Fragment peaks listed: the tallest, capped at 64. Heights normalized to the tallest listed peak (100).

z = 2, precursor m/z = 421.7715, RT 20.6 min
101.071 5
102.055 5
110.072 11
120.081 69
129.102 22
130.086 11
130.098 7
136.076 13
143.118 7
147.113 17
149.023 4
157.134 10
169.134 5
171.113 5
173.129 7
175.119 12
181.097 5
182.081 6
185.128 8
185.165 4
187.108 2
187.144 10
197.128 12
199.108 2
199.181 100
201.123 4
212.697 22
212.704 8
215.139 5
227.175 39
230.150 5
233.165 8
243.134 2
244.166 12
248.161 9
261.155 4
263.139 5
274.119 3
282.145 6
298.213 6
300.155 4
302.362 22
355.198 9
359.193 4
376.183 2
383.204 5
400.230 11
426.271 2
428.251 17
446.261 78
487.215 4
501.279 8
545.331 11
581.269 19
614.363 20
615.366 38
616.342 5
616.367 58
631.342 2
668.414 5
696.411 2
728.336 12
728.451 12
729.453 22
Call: ILAVPTTK (confidence 99%)
Mods: none | Share of listed intensity explained: 53% | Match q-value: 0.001 | From protein: Inorganic pyrophosphatase (ppa, O34955) | Residues: 106-113 | Protein's organism: Legionella pneumophila | Residues whose order the peaks leave open: P5-T6
Annotation: {"y1": 147.113, "y2": 248.161, "y4": 446.261, "y5": 545.331, "y6": 616.367, "y7": 729.453, "b2": 227.175, "b3": 298.213, "y1-H2O": 129.102, "y1-NH3": 130.086, "y2-H2O": 230.150, "y4-H2O": 428.251, "a2": 199.181, "int. AV-CO": 143.118, "int. LA-CO": 157.134, "int. VP-CO": 169.134, "int. AV": 171.113, "int. PT-H2O": 181.097, "int. LA": 185.128, "int. VP": 197.128, "int. PT": 199.108, "int. PTT-H2O": 282.145, "int. PTT": 300.155}

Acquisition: Organism: Legionella pneumophila. Digestion protease: trypsin. These are HCD spectra acquired on Q Exactive.